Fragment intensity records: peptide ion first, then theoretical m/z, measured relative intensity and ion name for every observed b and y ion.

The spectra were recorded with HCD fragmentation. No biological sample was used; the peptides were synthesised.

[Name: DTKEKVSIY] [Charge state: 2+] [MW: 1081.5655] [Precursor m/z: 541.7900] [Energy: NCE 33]
ProductMz, int, annotation
182.081, 999, y1
217.082, 176, b2
295.165, 256, y2
345.177, 64, b3
394.711, 86, b7^2
433.753, 303, y7^2
451.253, 90, b8^2
474.219, 176, b4
484.277, 434, y8^2
602.314, 122, b5
609.361, 88, y5
701.383, 214, b6
738.403, 398, y6
788.415, 297, b7
866.498, 255, y7
901.499, 213, b8

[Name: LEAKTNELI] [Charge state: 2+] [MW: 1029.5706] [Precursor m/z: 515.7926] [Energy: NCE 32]
ProductMz, int, annotation
132.102, 518, y1
243.134, 533, b2
245.186, 174, y2
314.171, 85, b3
329.182, 33, b6^2
393.703, 151, b7^2
442.266, 52, b4
450.245, 14, b8^2
488.271, 38, y4
543.314, 63, b5
657.357, 315, b6
717.414, 59, y6
786.399, 999, b7
788.451, 332, y7
899.483, 140, b8
917.494, 107, y8

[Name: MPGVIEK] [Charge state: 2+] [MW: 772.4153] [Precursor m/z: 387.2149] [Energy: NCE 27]
ProductMz, int, annotation
147.113, 106, y1
229.101, 20, b2
276.155, 66, y2
286.122, 10, b3
321.695, 999, y6^2
385.190, 15, b4
389.239, 104, y3
488.308, 40, y4
498.274, 7, b5
545.329, 285, y5
627.317, 3, b6
642.382, 955, y6

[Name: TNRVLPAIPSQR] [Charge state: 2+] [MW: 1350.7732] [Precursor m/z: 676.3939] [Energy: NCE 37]
ProductMz, int, annotation
175.119, 435, y1
216.098, 179, b2
303.178, 37, y2
341.206, 25, b6^2
372.199, 290, b3
376.724, 27, b7^2
384.722, 31, y7^2
390.210, 24, y3
471.267, 76, b4
487.262, 385, y4
568.849, 52, y10^2
584.352, 142, b5
600.346, 50, y5
625.870, 64, y11^2
671.383, 80, y6
752.441, 270, b7
768.436, 999, y7
865.525, 394, b8
881.520, 377, y8
980.589, 325, y9
1049.610, 20, b10
1177.669, 63, b11

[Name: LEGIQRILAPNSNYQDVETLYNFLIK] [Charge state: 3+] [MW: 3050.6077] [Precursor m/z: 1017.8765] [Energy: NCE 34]
ProductMz, int, annotation
147.113, 128, y1
243.134, 127, b2
260.197, 121, y2
300.155, 99, b3
373.281, 85, y3
520.349, 106, y4
634.392, 160, y5
697.399, 161, b6
703.891, 20, b13^2
785.423, 46, b14^2
797.456, 217, y6
810.483, 149, b7
910.540, 129, y7
923.567, 462, b8
994.604, 999, b9
1011.587, 221, y8
1029.513, 54, y17^2
1140.630, 270, y9
1205.700, 69, b11
1239.698, 108, y10
1292.732, 42, b12
1354.725, 147, y11
1406.775, 96, b13
1482.784, 73, y12

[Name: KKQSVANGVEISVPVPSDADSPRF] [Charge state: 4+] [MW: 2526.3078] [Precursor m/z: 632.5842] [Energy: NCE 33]
ProductMz, int, annotation
129.102, 433, b2^2
158.101, 10, b4^3
166.086, 206, y1
210.124, 9, y3^2
257.197, 16, b2
322.187, 12, y2
385.256, 9, b3
407.233, 24, b8^2
419.240, 94, y3
456.767, 55, b9^2
496.228, 999, y9^2
506.272, 371, y4
521.288, 246, b10^2
545.762, 10, y10^2
571.356, 44, b5
577.830, 129, b11^2
594.288, 19, y11^2
621.346, 278, b12^2
642.393, 25, b6
670.880, 288, b13^2
692.336, 222, y6
719.407, 60, b14^2
768.941, 41, b15^2
807.363, 198, y7
813.458, 33, b8
894.395, 305, y8
912.526, 35, b9
991.448, 586, y9
1041.569, 42, b10
1090.516, 16, y10
1187.569, 45, y11

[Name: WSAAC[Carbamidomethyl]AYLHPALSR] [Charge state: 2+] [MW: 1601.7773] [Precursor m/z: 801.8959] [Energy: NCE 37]
ProductMz, int, annotation
175.119, 479, y1
262.151, 70, y2
274.119, 133, b2
345.156, 110, b3
375.235, 367, y3
446.272, 53, y4
543.325, 999, y5
680.384, 471, y6
793.468, 277, y7
956.531, 256, y8
1027.568, 382, y9
1187.599, 267, y10
1258.636, 155, y11
1329.673, 108, y12

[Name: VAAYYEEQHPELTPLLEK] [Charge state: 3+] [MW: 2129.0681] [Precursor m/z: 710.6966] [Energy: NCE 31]
ProductMz, int, annotation
147.113, 248, y1
171.113, 999, b2
242.150, 494, b3
276.155, 183, y2
389.239, 136, y3
405.213, 62, b4
520.305, 64, y9^2
588.835, 117, y10^2
599.376, 294, y5
659.291, 61, b11^2
700.424, 68, y6
717.385, 132, y12^2
781.907, 349, y13^2
813.508, 30, y7
863.438, 886, y14^2
927.967, 46, b16^2
944.970, 432, y15^2
980.489, 630, y16^2
1016.007, 310, y17^2
1039.603, 573, y9
1176.662, 131, y10
1304.721, 36, y11

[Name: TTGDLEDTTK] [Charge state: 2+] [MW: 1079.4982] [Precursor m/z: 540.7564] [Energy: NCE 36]
ProductMz, int, annotation
147.113, 137, y1
203.103, 353, b2
248.160, 195, y2
349.208, 298, y3
353.685, 15, y6^2
375.151, 43, b4
464.235, 300, y4
490.233, 18, y9^2
593.278, 299, y5
706.362, 367, y6
732.305, 25, b7
821.389, 210, y7
878.410, 999, y8
979.458, 121, y9

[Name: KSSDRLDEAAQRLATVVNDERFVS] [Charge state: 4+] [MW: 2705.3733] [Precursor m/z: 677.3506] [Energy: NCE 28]
ProductMz, int, annotation
106.050, 119, y1
205.118, 27, y2
376.682, 41, y6^2
401.706, 93, b7^2
483.238, 47, y8^2
548.288, 72, b15^3
581.311, 137, b16^3
614.334, 108, b17^3
637.330, 170, y5
652.348, 53, b18^3
690.691, 92, b19^3
752.357, 104, y6
785.739, 43, b21^3
821.929, 110, b15^2
831.089, 159, y22^3
834.761, 154, b22^3
860.100, 999, y23^3
866.400, 290, y7
867.784, 82, b23^3
871.463, 342, b16^2
920.997, 105, b17^2
952.995, 59, y17^2
965.469, 187, y8

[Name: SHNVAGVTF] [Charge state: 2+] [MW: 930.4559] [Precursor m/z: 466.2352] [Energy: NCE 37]
ProductMz, int, annotation
166.086, 999, y1
225.098, 583, b2
267.134, 434, y2
333.172, 20, b7^2
339.141, 516, b3
383.696, 16, b8^2
438.210, 294, b4
509.247, 128, b5
566.268, 442, b6
665.337, 128, b7
766.384, 12, b8

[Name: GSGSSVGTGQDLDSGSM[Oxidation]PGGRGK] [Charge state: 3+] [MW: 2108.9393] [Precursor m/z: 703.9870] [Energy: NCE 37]
ProductMz, int, annotation
145.061, 131, b2
147.113, 25, y1
204.134, 33, y2
286.169, 84, y6^2
289.114, 39, b4
417.257, 51, y4
474.278, 89, y5
571.331, 999, y6
589.285, 30, y12^2
718.366, 53, y7
739.339, 72, y15^2
789.862, 59, y16^2
805.398, 49, y8
818.364, 70, b10
818.373, 70, y17^2
862.420, 120, y9
933.391, 37, b11
949.452, 229, y10
1046.475, 34, b12
1064.479, 200, y11
1177.563, 90, y12
1292.590, 69, y13

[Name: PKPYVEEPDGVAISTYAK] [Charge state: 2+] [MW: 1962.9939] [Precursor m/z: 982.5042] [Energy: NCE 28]
ProductMz, int, annotation
147.113, 11, y1
218.150, 26, y2
226.155, 223, b2
381.213, 36, y3
482.261, 33, y4
486.271, 27, b4
569.293, 102, y5
585.340, 77, b5
641.819, 12, b12^2
682.377, 34, y6
714.382, 62, b6
753.414, 74, y7
843.425, 157, b7
869.930, 999, y16^2
909.504, 117, y9
933.978, 123, y17^2
1024.531, 9, y10
1055.504, 45, b9
1121.584, 428, y11
1211.594, 26, b11
1250.626, 118, y12
1282.631, 11, b12
1379.669, 177, y13
1395.715, 22, b13
1478.737, 72, y14
1482.747, 7, b14
1641.801, 8, y15
1738.853, 100, y16

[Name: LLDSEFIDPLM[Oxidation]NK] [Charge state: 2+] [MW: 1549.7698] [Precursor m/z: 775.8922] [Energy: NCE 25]
ProductMz, int, annotation
147.113, 32, y1
227.175, 351, b2
261.156, 115, y2
342.202, 261, b3
408.191, 123, y3
423.723, 4, y7^2
429.234, 91, b4
497.257, 10, y8^2
521.275, 35, y4
558.277, 192, b5
561.779, 6, y9^2
605.295, 9, y10^2
618.328, 999, y5
662.808, 31, y11^2
705.345, 291, b6
719.350, 36, y12^2
733.355, 801, y6
818.429, 153, b7
846.439, 465, y7
933.456, 159, b8
993.507, 597, y8
1030.509, 13, b9
1122.550, 154, y9
1143.593, 32, b10
1209.582, 194, y10
1290.629, 31, b11
1324.609, 512, y11
1404.672, 7, b12
1437.693, 25, y12